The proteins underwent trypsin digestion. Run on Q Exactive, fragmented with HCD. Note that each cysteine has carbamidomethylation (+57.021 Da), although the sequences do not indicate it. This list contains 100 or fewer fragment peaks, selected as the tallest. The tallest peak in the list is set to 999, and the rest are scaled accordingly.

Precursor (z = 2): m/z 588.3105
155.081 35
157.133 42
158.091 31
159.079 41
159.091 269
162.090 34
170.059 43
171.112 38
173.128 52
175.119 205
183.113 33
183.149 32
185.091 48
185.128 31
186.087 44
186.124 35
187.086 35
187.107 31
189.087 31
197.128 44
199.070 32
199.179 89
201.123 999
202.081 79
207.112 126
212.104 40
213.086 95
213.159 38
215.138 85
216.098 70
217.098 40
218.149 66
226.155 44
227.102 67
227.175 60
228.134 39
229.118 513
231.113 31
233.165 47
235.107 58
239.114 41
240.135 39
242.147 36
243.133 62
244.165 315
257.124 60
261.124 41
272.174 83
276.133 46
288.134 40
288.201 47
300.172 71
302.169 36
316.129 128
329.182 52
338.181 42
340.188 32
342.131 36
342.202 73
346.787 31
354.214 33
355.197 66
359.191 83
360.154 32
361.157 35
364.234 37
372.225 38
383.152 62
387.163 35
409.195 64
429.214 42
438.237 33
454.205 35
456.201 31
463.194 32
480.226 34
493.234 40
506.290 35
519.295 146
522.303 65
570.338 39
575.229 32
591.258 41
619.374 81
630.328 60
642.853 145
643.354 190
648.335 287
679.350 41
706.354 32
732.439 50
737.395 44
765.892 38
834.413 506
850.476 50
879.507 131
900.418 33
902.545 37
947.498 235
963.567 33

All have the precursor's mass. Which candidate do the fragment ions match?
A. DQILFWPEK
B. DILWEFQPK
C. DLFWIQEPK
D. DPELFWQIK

It's B: DILWEFQPK. Matching the b and y ions to the spectrum gives 1 for A, 8 for B, 3 for C and 2 for D.

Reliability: very high
Fragment matches:
y2+	244.165
y3+	372.225
y4+	519.295
y5+	648.335
y6+	834.413
y7+	947.498
b2+	229.118
b3+	342.202
y2-H2O+	226.155
y3-H2O+	354.214
y3-NH3+	355.197
y5-H2O+	630.328
y6-NH3++	409.195
a2+	201.123
int IL-CO	199.179
int IL	227.175
int LW-CO	272.174
int FQ	276.133
int WE-CO	288.134
int LW	300.172
int WE	316.129
int LWE	429.214
int WEF	463.194
int WEFQ	591.258
imm W	159.091